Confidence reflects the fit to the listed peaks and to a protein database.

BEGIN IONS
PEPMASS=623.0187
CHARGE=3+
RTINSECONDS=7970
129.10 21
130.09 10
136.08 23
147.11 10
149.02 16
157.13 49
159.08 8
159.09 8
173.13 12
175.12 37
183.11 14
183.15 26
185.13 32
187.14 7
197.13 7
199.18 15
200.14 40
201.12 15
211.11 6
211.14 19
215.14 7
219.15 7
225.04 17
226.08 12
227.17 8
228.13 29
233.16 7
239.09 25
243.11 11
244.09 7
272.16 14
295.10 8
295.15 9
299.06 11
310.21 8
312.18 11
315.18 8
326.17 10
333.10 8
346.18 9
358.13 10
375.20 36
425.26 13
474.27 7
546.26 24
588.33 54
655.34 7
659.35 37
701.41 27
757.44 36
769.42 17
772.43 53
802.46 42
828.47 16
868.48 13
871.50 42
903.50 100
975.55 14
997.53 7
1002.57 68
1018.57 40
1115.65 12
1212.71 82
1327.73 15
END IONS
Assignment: ALLNQDPIVTTIYLHR
Reliability: near certain, 99%
Other possibilities: none
PTMs: none
Formula: C85H139N23O24
Precursor error: -1.1 ppm
Matched intensity: 60%
Protein: Gamma-glutamyltransferase-like protein 3 (T03 family) (A0A3Q0KIW6)
Protein positions: 355-370
Species: Schistosoma mansoni
Measured neutral mass: 1866.034 Da
Fragment annotation:
136.08,imm(Y)
157.13,a2
173.13,VT-CO internal
175.12,y1
183.11,VT-H2O internal
183.15,PI-CO internal
185.13,b2
187.14,TI-CO internal
197.13,TI-H2O internal
199.18,LL-CO internal
200.14,LN-CO internal
201.12,VT internal
211.14,PI internal
215.14,TI internal
227.17,LL internal
228.13,LN internal
243.11,NQ internal
244.09,QD internal
295.15,y2-NH3
310.21,PIV internal
312.18,y2
326.17,DPI internal
358.13,NQD internal
425.26,y3
588.33,y4
655.34,b6
701.41,y5
802.46,y6
903.50,y7
1002.57,y8
1115.65,y9
1212.71,y10
1327.73,y11

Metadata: Sample source (organism): Schistosoma mansoni. The digestion used trypsin.